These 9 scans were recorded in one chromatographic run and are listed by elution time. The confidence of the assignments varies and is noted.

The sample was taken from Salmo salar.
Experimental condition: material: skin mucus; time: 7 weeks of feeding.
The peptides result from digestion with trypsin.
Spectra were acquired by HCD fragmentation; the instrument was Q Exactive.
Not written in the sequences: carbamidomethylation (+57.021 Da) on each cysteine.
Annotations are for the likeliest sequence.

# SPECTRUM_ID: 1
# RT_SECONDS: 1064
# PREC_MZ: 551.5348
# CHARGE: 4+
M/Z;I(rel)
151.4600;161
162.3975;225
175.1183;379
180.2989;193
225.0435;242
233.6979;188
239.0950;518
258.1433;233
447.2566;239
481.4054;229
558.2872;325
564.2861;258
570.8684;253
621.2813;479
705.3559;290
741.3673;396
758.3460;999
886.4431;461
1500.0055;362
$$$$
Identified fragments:
758.35 y6
621.28 y5
886.44 y7
175.12 y1
558.29 b5
705.36 b6
564.29 y9^2
Suggested sequence: KAETQFQELQIKHTESER with an M+1 precursor
Estimated confidence: 0.90
Modified residues: none | Explained intensity: 50% | Cleavages seen: 7 of 17 | Protein's organism: Salmo salar

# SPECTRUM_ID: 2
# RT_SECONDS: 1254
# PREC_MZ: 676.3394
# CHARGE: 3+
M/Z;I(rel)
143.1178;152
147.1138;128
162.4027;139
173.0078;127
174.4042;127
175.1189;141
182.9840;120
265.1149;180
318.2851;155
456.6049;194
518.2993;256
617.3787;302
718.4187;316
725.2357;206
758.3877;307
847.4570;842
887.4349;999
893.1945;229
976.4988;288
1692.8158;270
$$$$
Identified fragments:
887.43 b8
847.46 y7
718.42 y6
758.39 b7
617.38 y5
976.50 y8
518.30 y4
175.12 y1
Suggested sequence: VRQATMAEYEETVQKSR with an M+1 precursor
Estimated confidence: 0.99
Modified residues: none | Explained intensity: 63% | Cleavages seen: 8 of 16 | Protein's organism: Salmo salar

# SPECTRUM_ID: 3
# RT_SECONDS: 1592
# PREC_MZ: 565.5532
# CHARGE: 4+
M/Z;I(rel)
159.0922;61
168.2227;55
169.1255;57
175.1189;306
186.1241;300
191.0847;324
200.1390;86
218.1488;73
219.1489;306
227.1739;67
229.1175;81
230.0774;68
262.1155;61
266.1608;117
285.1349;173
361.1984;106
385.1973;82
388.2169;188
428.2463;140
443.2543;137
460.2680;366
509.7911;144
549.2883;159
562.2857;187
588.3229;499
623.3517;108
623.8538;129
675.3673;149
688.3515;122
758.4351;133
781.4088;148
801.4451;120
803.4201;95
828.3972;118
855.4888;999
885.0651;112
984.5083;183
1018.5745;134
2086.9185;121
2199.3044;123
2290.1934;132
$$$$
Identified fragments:
855.49 y7
588.32 y4
460.27 y3
175.12 y1
219.15 a2
186.12 int. GK
984.51 y8
285.13 int. FH
428.25 y7^2
758.44 y6
266.16 int. HK
361.20 y2
159.09 imm(W)
Suggested sequence: VFHKEFQTAGKEPGLQVWR with an M+2 precursor
Estimated confidence: 0.90
Modified residues: none | Explained intensity: 52% | Cleavages seen: 7 of 18 | Protein's organism: Salmo salar

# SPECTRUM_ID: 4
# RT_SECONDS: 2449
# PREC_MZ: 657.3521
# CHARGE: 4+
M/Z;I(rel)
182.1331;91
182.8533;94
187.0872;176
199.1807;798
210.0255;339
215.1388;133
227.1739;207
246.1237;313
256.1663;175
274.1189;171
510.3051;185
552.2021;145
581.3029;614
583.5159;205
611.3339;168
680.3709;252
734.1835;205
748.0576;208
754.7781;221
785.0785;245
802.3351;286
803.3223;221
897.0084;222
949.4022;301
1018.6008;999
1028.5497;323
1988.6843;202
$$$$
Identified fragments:
1018.60 y9
581.30 y5
680.37 y6
897.01 y16^2
256.17 b3
Suggested sequence: AAIEWFDGKEFQGKPLKVSFATR with an M+1 precursor
Estimated confidence: 0.60
Lower-ranked matches: none of these (prob. 0.40)

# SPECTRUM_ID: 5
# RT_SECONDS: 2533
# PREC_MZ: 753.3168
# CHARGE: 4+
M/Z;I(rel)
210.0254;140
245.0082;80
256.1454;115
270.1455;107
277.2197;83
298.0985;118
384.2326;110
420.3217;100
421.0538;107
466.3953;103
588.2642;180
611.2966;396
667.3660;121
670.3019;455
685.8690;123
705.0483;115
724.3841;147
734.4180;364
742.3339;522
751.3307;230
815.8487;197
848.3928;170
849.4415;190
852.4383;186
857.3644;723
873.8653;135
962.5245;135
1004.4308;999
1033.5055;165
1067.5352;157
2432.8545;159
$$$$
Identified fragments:
1004.43 y7
857.36 y6
742.33 y5
611.30 y4
751.33 b12^2
815.85 b13^2
588.26 b10^2
848.39 b7
298.10 b2
Suggested sequence: HCHAKVDPTEYYEDCVFDMCLYR with an M+2 precursor
Estimated confidence: 0.90
Modified residues: only the fixed ones | Explained intensity: 51% | Cleavages seen: 9 of 22

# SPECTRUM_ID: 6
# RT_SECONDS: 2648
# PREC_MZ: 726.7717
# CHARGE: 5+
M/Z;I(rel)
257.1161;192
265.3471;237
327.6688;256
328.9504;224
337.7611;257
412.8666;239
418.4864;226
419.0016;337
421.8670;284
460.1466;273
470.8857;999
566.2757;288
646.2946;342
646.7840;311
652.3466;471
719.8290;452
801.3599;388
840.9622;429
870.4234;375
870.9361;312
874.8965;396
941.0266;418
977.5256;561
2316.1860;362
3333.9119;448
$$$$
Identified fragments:
652.35 y5
719.83 b11^2
874.90 b13^2
801.36 b12^2
646.29 b10^2
566.28 b9^2
Suggested sequence: HIVDNRVHCCFYFISPLGHGLKPLDVQFMK with an M+2 precursor
Estimated confidence: 0.60
Lower-ranked matches: none of these (prob. 0.40)

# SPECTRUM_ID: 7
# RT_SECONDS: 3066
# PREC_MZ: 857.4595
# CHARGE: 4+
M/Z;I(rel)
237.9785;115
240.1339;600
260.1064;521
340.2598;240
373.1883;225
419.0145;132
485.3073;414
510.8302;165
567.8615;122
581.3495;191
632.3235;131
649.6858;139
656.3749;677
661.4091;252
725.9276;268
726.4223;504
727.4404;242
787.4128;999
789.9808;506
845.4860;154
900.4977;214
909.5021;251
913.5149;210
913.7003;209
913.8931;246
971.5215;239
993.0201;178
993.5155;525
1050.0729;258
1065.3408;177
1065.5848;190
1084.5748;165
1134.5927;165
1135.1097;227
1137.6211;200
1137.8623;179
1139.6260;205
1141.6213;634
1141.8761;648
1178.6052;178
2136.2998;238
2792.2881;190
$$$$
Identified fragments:
787.41 y8
656.37 y7
240.13 int. PAA
993.52 b17^2
485.31 y5
340.26 b3
373.19 int. AIMG
900.50 y9
1139.63 y12
1084.57 b19-H2O^2
Suggested sequence: LLIVSPWTQRHFSTFGN[Deamidated]LSTPAAIMGNPAVAK with an M+1 precursor
Estimated confidence: 0.60
Lower-ranked matches: LLIVSPWTQRHFSTFGNLSTPAAIMGNPAVAK with an M+2 precursor (prob. 0.20); LLIVSPWTQ[Deamidated]RHFSTFGNLSTPAAIMGNPAVAK with an M+1 precursor (prob. 0.10)
A deamidated peptide is hard to tell from a heavier isotope of the unmodified one.

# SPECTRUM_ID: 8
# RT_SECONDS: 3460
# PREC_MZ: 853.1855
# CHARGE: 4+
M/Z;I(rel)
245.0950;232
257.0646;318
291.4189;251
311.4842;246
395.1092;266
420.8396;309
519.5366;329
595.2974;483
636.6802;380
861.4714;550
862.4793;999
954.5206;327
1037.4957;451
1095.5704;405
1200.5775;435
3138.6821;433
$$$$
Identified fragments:
861.47 b15^2
595.30 y4
1037.50 y8
1200.58 y9
1095.57 b19-H2O^2
636.68 b16^3
954.52 b16^2
Suggested sequence: RIPQTLSRGWGDQLIWAQTYEEALYWAR with an M+2 precursor
Estimated confidence: 0.45
Lower-ranked matches: RIPQTLSRGWGDQLIWAQ[Deamidated]TYEEALYWAR with an M+1 precursor (prob. 0.15); none of these (prob. 0.40)
A deamidated peptide is hard to tell from a heavier isotope of the unmodified one.

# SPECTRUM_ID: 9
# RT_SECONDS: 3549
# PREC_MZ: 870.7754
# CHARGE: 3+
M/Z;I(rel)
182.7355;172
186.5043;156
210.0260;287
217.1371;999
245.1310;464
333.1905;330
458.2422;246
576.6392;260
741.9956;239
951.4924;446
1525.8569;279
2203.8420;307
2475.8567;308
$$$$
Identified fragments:
217.14 a2
245.13 b2
951.49 y8
333.19 y2
458.24 b4
Suggested sequence: IMVNLMDDSGNGKLGLGEFATLWK with an M+1 precursor
Estimated confidence: 0.60
Lower-ranked matches: none of these (prob. 0.40)